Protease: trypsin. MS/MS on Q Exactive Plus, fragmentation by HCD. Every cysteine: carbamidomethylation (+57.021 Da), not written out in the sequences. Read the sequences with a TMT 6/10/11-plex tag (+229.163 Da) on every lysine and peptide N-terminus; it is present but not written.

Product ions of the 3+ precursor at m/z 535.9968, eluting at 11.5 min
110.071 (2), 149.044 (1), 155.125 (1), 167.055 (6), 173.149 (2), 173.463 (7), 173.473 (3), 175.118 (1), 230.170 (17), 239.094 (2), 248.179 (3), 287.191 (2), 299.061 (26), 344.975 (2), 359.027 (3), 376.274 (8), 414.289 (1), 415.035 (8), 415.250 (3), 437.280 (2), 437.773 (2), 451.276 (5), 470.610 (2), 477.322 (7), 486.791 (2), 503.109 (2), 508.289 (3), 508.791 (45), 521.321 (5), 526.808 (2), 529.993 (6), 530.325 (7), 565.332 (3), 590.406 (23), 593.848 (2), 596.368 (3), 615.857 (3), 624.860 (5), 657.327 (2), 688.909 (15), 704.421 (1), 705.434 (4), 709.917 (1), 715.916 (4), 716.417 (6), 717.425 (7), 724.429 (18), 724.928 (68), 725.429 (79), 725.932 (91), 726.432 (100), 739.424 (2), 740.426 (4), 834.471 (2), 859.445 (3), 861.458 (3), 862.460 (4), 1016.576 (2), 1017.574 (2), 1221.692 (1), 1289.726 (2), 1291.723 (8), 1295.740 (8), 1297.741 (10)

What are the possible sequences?
GQKEDLTK (99%)

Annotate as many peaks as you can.
mz,ion
376.27,y_1
477.32,y_2
590.41,y_3
705.43,y_4
834.47,y_5
596.37,y_6^2
287.19,b_1
415.25,b_2
451.28,b_4^2
1016.58,b_5
508.79,b_5^2
565.33,b_6^2
615.86,b_7^2
529.99,parent-18^3
530.33,parent-17^3
230.17,cleaved tag
1017.57,b_5 M+1